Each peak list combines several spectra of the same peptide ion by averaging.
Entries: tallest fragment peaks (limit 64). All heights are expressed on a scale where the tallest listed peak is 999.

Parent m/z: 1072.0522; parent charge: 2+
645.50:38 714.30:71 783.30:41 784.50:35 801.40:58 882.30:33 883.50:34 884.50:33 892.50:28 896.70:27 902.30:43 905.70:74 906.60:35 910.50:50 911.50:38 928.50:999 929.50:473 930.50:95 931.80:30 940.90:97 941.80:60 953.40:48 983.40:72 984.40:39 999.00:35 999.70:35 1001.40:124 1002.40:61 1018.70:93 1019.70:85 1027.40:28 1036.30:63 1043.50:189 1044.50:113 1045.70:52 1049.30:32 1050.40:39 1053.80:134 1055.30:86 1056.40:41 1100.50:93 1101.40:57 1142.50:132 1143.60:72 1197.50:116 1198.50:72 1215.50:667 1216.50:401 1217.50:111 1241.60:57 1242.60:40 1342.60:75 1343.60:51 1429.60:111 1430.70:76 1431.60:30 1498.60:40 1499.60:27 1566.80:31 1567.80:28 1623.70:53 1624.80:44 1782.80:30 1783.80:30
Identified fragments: 714.30 is b(6), 783.30 is b(7)-H2O, 801.40 is b(7), 902.30 is b(8), 910.50 is y(8)-H2O, 928.50 is y(8), 929.50 is y(8) M+1, 940.90 is y(17)^2, 983.40 is b(9)-H2O, 984.40 is b(9)-H2O M+1, 1001.40 is b(9), 1002.40 is b(9) M+1, 1043.50 is y(9), 1044.50 is y(9) M+1, 1100.50 is b(10), 1101.40 is b(10) M+1, 1142.50 is y(10), 1143.60 is y(10) M+1, 1197.50 is b(11)-H2O, 1198.50 is b(11)-H2O M+1, 1215.50 is b(11), 1216.50 is b(11) M+1, 1241.60 is y(11), 1242.60 is y(11) M+1, 1342.60 is y(12), 1343.60 is y(12) M+1, 1429.60 is y(13), 1430.70 is y(13) M+1, 1498.60 is b(13), 1499.60 is b(13) M+1, 1566.80 is y(14), 1567.80 is y(14) M+1, 1623.70 is y(15), 1624.80 is y(15) M+1, 1782.80 is b(16), 1783.80 is b(16) M+1
Peptide call: YVAWGHSTVVDPWGQVLTK
ID confidence: 99%
PTMs: none
Calculated monoisotopic mass: 2142.0898 Da
Bonds covered: 11 of 18
Protein match: Omega-amidase NIT2 (Nit2, Q497B0)
Protein positions: 216-234
Organism: Rattus norvegicus

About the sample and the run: The sample analysed here came from Rattus norvegicus. Precursor fragmentation: CID. Low-resolution MS/MS; allow 0.5 m/z on fragment masses.